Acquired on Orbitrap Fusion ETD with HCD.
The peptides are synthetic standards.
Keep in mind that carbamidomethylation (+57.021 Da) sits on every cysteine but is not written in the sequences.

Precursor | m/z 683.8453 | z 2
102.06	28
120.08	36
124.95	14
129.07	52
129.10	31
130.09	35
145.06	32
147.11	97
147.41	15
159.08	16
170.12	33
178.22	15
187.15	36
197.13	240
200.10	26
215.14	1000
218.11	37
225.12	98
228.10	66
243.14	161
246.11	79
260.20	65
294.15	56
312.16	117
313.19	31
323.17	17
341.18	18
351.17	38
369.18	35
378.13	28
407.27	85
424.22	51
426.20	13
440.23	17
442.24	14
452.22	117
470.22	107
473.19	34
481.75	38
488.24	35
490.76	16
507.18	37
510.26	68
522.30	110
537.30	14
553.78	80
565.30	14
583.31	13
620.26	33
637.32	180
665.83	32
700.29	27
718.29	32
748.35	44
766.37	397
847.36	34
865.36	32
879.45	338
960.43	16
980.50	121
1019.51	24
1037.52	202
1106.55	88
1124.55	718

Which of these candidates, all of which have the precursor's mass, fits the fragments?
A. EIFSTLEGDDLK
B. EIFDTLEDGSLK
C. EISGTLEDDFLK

Result: C, EISGTLEDDFLK. Count of matched b and y ions: 4 for A, 4 for B and 15 for C.

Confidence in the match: 0.99
Fragment ions: 215.14 a2, 1124.55 y10, 766.37 y6, 879.45 y7, 1037.52 y9, 637.32 y5, 243.14 b2, 980.50 y8, 312.16 b3-H2O, 522.30 y4, 470.22 b5-H2O, 225.12 b2-H2O, 147.11 y1, 1106.55 y10-H2O, 407.27 y3, 553.78 y10-H2O^2+, 246.11 internal-SGT, 510.26 y9-H2O^2+, 228.10 internal-SGT-H2O, 260.20 y2, 748.35 y6-H2O, 481.75 y8-H2O^2+, 507.18 internal-EDDF, 120.08 Imm-F, 488.24 b5, 130.09 y1-NH3, 369.18 b4-H2O, 473.19 internal-LEDD, 145.06 internal-SG, 129.10 y1-H2O, 102.06 a1, 378.13 internal-DDF, 1019.51 y9-H2O, 440.23 y7^2+, 490.76 y8^2+, 960.43 b9, 159.08 internal-GT, 583.31 b6-H2O